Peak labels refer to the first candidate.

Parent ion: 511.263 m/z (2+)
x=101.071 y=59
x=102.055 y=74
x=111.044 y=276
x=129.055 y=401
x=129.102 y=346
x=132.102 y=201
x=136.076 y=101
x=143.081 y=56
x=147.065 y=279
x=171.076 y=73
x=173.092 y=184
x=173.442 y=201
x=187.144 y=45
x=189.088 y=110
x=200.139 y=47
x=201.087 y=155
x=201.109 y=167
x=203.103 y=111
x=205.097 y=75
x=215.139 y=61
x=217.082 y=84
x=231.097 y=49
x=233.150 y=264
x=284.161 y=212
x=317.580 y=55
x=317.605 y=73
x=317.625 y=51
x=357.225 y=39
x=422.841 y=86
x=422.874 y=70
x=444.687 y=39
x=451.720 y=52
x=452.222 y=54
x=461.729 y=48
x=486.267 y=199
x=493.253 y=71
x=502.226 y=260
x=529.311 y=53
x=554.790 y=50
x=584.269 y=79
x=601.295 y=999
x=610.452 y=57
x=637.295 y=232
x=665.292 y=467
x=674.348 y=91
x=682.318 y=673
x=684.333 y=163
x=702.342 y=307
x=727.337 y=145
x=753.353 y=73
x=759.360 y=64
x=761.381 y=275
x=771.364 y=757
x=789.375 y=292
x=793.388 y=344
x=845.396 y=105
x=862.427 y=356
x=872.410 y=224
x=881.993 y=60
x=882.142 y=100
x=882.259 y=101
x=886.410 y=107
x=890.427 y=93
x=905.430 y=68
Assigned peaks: 601.295 b5, 771.364 b7-H2O, 862.427 a8, 702.342 b6, 789.375 b7, 761.381 a7, 233.150 y2, 872.410 b8-H2O, 132.102 y1, 486.267 b4, 684.333 b6-H2O, 890.427 b8, 674.348 a6, 584.269 b5-NH3, 102.055 imm E, 215.139 y2-H2O, 357.225 b3
Leading candidate: RVTEDTSTL - firm, 99%
Molecular formula: C41H72N12O18; Theoretical neutral mass: 1020.5088 Da; Intensity explained: 40%; Backbone bonds with an ion: 6 of 8; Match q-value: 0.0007; Protein match: Antigen peptide transporter 1 (TAP1, Q03518); Residues: 287-295; Organism: Homo sapiens; Observed mass: 1020.511 Da; Residues the ladder does not order: R1-T3

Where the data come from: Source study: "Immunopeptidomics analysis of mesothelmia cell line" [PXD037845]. Taxonomy: Homo sapiens. Undigested sample; no protease applied. The spectra were recorded on Orbitrap Fusion.